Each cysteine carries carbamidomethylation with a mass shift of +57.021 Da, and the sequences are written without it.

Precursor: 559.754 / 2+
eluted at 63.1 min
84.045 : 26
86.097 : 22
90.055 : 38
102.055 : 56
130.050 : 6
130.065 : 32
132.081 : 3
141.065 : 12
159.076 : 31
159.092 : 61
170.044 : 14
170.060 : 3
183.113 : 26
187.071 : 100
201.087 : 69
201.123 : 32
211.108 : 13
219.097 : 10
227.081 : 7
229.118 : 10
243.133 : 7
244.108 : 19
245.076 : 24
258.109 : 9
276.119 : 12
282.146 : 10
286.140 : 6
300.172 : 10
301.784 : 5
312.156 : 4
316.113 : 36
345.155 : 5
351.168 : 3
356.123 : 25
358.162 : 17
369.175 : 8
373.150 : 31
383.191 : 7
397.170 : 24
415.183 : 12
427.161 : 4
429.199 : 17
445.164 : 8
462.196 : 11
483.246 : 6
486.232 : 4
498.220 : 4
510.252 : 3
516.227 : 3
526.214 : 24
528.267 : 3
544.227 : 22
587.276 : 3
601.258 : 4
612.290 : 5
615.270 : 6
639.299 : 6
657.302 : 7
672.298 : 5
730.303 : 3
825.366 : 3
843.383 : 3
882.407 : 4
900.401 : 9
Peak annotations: imm. E-H2O = 84.05; imm. L/I = 86.10; y1 = 90.06; a1 = 102.06; internal-AD-CO = 159.08; imm. W = 159.09; internal-AD = 187.07; y2-H2O = 201.09; a2 = 201.12; b2-H2O = 211.11; y2 = 219.10; b2 = 229.12; internal-EI = 243.13; internal-WG = 244.11; internal-DE = 245.08; y3-H2O = 258.11; y3 = 276.12; b3-H2O = 282.15; internal-VAD = 286.14; internal-IW = 300.17; internal-ADE = 316.11; internal-DEI = 358.16; internal-WGE = 373.15; b4-H2O = 397.17; b4 = 415.18; internal-ADEI = 429.20; y4 = 462.20; internal-EIWG = 486.23; a5 = 516.23; b5-H2O = 526.21; b5 = 544.23; b6-H2O = 639.30; b6 = 657.30; b7-H2O = 825.37; b7 = 843.38; b8-H2O = 882.41; b8 = 900.40
Candidate sequences: {"EVADEIWGEA": "confident"}
Formula: C49H71N11O19
Monoisotopic mass: 1117.4928 Da
Intensity explained: 79%
Bonds covered: 7 of 9
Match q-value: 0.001
Neutral mass: 1117.493 Da

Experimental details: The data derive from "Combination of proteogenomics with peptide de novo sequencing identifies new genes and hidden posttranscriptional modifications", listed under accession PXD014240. Sample organism: Sordaria macrospora. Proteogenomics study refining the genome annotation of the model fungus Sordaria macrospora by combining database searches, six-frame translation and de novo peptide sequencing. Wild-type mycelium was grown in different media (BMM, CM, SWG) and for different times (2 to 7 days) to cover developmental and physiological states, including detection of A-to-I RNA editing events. Recorded for this sample: strain: R19027 (wild type); genotype: wild type; genome: PRJNA391581; material: mycelium; time: 7 days; medium: BMM liquid medium; method: trypsin digestion, pH 8. Protein cleavage by trypsin.